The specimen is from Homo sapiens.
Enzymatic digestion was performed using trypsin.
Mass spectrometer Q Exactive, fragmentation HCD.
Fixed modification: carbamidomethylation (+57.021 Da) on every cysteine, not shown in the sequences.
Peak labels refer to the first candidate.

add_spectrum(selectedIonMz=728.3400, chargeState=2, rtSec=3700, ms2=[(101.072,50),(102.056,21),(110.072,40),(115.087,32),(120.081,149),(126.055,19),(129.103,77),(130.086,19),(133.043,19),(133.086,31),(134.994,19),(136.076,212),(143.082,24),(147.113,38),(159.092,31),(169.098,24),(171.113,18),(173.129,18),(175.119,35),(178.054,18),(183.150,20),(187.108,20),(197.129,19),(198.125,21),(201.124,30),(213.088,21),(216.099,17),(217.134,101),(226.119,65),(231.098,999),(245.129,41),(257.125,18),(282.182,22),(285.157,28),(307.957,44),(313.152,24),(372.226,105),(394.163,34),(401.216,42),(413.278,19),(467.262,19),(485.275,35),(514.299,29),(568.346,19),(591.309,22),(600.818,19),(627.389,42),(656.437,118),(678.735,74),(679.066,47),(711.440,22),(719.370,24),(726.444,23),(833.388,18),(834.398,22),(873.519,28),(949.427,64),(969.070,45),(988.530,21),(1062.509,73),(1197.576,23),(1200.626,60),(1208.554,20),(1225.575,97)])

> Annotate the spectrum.
y2+ at 231.098, y3+ at 394.163, b5+ at 591.309, b6+ at 719.370, b7+ at 834.398, b8+ at 949.427, b9+ at 1062.509, b10+ at 1225.575, y2-H2O+ at 213.088, b2-H2O+ at 198.125, b3-H2O+ at 313.152, b10-NH3+ at 1208.554, a10+ at 1197.576, Q immonium at 101.072, F immonium at 120.081, Y immonium at 136.076

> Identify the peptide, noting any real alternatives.
KSDLFQDDLYPD
Confidence: 99%

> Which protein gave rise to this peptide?
Coronin-1C (CORO1C, Q9ULV4), residues 353 to 364 (other genes whose proteins hold it: 2).

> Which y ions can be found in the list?
y2 and y3.

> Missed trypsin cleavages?
After K1; 1 in total.

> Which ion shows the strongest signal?
The ion y2+ accounts for m/z 231.098: the last 2 residues (PD), charge 1+.